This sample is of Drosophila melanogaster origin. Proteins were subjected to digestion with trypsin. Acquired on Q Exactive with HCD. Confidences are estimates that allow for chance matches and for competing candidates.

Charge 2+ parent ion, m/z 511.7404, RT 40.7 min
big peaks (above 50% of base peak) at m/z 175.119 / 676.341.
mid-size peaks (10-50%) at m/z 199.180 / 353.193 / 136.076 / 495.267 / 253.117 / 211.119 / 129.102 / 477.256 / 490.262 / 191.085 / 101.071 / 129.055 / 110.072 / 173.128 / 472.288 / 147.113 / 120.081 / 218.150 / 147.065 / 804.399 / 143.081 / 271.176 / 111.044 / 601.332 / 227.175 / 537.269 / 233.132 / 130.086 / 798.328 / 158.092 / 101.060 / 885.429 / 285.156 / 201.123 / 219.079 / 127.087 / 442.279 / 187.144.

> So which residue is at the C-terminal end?
R (arginine).

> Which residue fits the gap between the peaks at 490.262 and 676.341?
Difference 186.079, in line with tryptophan (W) (residue mass 186.079).

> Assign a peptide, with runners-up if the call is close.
{"M(ox)AQWSIDR": "99%"}

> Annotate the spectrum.
175.119 is y1, 676.341 is y5, 490.262 is y4, 191.085 is a2, 101.071 is Imm-Q, 804.399 is y6, 158.092 is y1-NH3, 219.079 is b2

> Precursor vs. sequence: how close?
The m/z should be 511.7398 in theory, so the error is +1.1 ppm.

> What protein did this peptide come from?
SD04973p (anon-WO0118547.91, Q960E4), residues 476 to 483 (not unique: other genes encoding it, 1).

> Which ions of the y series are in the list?
y1, y4, y5 and y6.